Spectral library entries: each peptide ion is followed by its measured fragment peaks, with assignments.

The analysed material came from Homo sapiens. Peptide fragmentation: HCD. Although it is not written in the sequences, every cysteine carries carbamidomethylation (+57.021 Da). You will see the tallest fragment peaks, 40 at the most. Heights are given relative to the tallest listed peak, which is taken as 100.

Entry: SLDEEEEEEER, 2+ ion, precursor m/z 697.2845
173.1287: 100 <a2>
175.1193: 8 <y1>
199.0717: 1
201.1236: 27 <b2>
217.0822: 8 <DE-28 internal>
229.1179: 4 <LD internal>
241.0819: 5 <EE-18 internal>
245.0769: 16 <DE internal>
259.0934: 6 <EE internal>
263.1385: 1
304.1618: 11 <y2>
316.1510: 19 <b3>
348.1874: 1
356.1094: 3 <DEE-18 internal>
370.1238: 3 <EEE-18 internal>
374.1203: 8 <DEE internal>
388.1353: 1 <EEE internal>
417.2001: 2 <a4>
427.1815: 3 <b4-18>
433.2053: 10 <y3>
435.2196: 4
445.1931: 2 <b4>
544.2365: 3 <y4-18>
556.2228: 2 <b5-18>
562.2501: 15 <y4>
574.2374: 1 <b5>
673.2757: 4 <y5-18>
679.3373: 1
691.2889: 23 <y5>
802.3221: 7 <y6-18>
820.3317: 34 <y6>
931.3669: 7 <y7-18>
949.3754: 35 <y7>
1060.4069: 5 <y8-18>
1078.4188: 22 <y8>
1113.4354: 1
1158.4277: 1
1175.4333: 5 <y9-18>
1176.4327: 6 <y9-18 isotope>
1193.4457: 68 <y9>
Probability: 99%

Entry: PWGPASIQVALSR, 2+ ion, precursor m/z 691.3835
120.0811: 4
125.0714: 25
129.1025: 3
130.0655: 4
147.1131: 4
155.0818: 3 <GP internal>
159.0921: 11 <immonium W>
175.1197: 6 <y1>
187.0884: 5
201.1235: 3 <SI internal>
208.9765: 3
212.1029: 5
219.0631: 3
224.1037: 6
226.1193: 3 <GPA internal>
244.0752: 3
256.1451: 50 <a2>
262.1521: 9 <y2>
284.1400: 80 <b2>
341.1616: 32 <b3>
373.1183: 3
373.2820: 4
375.2369: 9 <y3>
397.0765: 3
425.0719: 3
446.2737: 14 <y4>
481.2613: 3 <a5>
509.2523: 6 <b5>
545.3434: 9 <y5>
596.2882: 3 <b6>
673.4008: 21 <y6>
786.4858: 13 <y7>
843.5313: 3
873.5189: 16 <y8>
944.5656: 5
958.5498: 9
1041.6068: 28 <y10>
1098.6285: 100 <y11>
1269.5280: 6
1284.7175: 4 <y12>
Probability: 99%

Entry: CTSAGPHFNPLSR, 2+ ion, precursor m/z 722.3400
110.0718: 100 <immonium H>
120.0812: 26 <immonium F>
143.1179: 54
157.1334: 27
171.0767: 10
171.1131: 21
175.1188: 33 <y1>
185.1284: 10
235.1194: 19 <PH internal>
262.1505: 16 <y2>
270.1098: 9
288.1189: 18
342.1572: 17
373.2086: 67
435.7319: 19 <y7^2>
472.2892: 85 <y4>
484.2614: 21 <y8^2>
512.7724: 37 <y9^2>
520.2832: 31
548.2885: 23 <y10^2>
586.3290: 58 <y5>
591.8077: 30 <y11^2>
642.3276: 51 <y12^2>
658.3063: 9
733.4005: 94 <y6>
758.3589: 16
761.4208: 18
867.4073: 17
867.8950: 17
870.4656: 35 <y7>
874.5027: 25
881.4083: 18
924.9213: 19
925.4361: 10
967.5117: 36 <y8>
973.5694: 16
1024.5295: 53 <y9>
1102.6075: 9
1182.6035: 16 <y11>
1260.6854: 27
Probability: 90%

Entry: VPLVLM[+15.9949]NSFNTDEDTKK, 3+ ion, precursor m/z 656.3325
101.0713: 10
110.0716: 16
120.0810: 100 <immonium F>
129.1024: 44 <y1-18>
130.0866: 14 <y1-17>
136.0757: 27
141.0661: 14
143.1178: 14
147.1129: 26 <y1>
159.0762: 11
169.1336: 39 <a2>
171.1127: 10
183.1493: 21 <PL-28 internal>
191.1026: 26
197.1286: 41 <b2>
211.1442: 23 <PL internal>
227.1025: 16
244.1655: 32
287.1708: 10
310.2119: 26 <b3>
376.2551: 13 <y3>
423.2970: 10 <PLVL internal>
490.2811: 23
606.3444: 25
620.3253: 10 <y5>
639.3358: 15
658.3663: 11
735.3516: 19 <y6>
746.3751: 10
798.4057: 12
836.3992: 26 <y7>
844.4444: 10
845.4479: 16
872.5011: 13
933.4141: 13 <y8-17>
950.4416: 34 <y8>
985.5901: 11
1041.5660: 26
1097.4991: 11
1114.6344: 10
Probability: 99%

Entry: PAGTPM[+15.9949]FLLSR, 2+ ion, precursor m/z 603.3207
84.0450: 11
84.0813: 14
86.0969: 44 <immonium L/I>
101.0711: 9
105.0659: 8
110.0714: 21
120.0809: 60 <immonium F>
129.1021: 15
136.0757: 20
141.1022: 74 <a2>
147.1125: 10
159.0765: 8 <GT internal>
159.0915: 12
169.0970: 71 <b2>
170.0603: 10
175.1189: 19 <y1>
187.1440: 32
226.1185: 44 <b3>
262.1499: 9 <y2>
281.1613: 8
282.1440: 19
283.1406: 8
299.1710: 17 <a4>
309.1555: 28 <b4-18>
327.1661: 47 <b4>
375.2335: 9 <y3>
440.2402: 31 <y7^2>
562.3171: 16
571.3234: 9 <prec-64^2>
594.3149: 17 <prec-18^2>
635.3850: 12 <y5>
782.4277: 8 <y6>
815.4763: 100 <y7-64>
879.4754: 79 <y7>
973.5468: 38 <y9-64>
991.5112: 8
1037.5439: 33 <y9>
1044.5780: 19 <y10-64>
1045.5944: 9
1108.5728: 18 <y10>
Probability: 99%